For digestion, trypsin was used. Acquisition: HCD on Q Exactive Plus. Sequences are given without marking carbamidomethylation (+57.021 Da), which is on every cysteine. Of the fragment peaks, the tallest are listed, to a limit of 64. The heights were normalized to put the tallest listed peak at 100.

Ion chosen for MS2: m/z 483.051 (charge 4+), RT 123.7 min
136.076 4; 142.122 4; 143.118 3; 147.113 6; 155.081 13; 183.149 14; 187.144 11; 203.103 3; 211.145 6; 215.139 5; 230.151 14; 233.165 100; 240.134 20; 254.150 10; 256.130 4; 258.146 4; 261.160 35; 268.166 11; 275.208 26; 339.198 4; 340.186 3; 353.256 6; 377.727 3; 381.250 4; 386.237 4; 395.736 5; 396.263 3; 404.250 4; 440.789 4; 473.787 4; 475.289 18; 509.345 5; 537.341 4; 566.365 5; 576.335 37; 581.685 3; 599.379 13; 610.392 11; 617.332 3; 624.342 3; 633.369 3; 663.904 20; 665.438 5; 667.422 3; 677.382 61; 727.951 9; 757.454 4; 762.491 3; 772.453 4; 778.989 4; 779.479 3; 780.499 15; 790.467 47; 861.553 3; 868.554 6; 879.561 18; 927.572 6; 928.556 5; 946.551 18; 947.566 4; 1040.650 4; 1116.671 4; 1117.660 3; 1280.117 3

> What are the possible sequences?
LFLTKPLGIGVLTTAEKK [99%]

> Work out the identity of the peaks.
147.113  y(1)
275.208  y(2)
404.250  y(3)
576.335  y(5)
677.382  y(6)
339.198  y(6)++
790.467  y(7)
395.736  y(7)++
946.551  y(9)
473.787  y(9)++
1116.671  y(11)
663.904  y(13)++
261.160  b(2)
475.289  b(4)
1040.650  b(10)
727.951  b(14)++
386.237  y(3)-H2O
772.453  y(7)-H2O
233.165  a(2)
183.149  int(PL-CO)
187.144  int(LT-CO)
203.103  int(TT)
211.145  int(PL)
215.139  int(LT)
230.151  int(TK)
240.134  int(EK-H2O)
258.146  int(EK)
268.166  int(PLG)
381.250  int(PLGI)
396.263  int(KPLG)
537.341  int(PLGIGV)